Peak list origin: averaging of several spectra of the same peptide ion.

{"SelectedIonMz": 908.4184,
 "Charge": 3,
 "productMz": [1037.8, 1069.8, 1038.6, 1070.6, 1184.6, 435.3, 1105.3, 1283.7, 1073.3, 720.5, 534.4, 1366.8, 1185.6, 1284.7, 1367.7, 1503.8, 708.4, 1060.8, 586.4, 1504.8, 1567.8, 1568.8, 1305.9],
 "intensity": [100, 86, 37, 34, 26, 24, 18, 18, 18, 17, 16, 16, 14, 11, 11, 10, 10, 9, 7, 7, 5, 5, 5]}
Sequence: ITGDQAPGETWHM[Oxidation]VFSTEGEVPYR (prob. 75%) / ITGDQAPGETW[Oxidation]HMVFSTEGEVPYR (prob. 15%)
The peaks do not settle the modification site.
Annotated peaks, assuming the first: {"435.3": "y3", "534.4": "y4", "720.5": "y6", "1037.8": "y9", "1184.6": "y10", "1283.7": "y11", "1567.8": "y13", "1069.8": "y18 2+", "1105.3": "y19 2+", "1305.9": "y23 2+", "586.4": "b6", "1060.8": "y18-H2O 2+", "1038.6": "y9 isotope", "1185.6": "y10 isotope", "1284.7": "y11 isotope", "1568.8": "y13 isotope"}

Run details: Biological source: Zea mays. These are HCD spectra. Expect fragment mass errors of up to 0.5 m/z.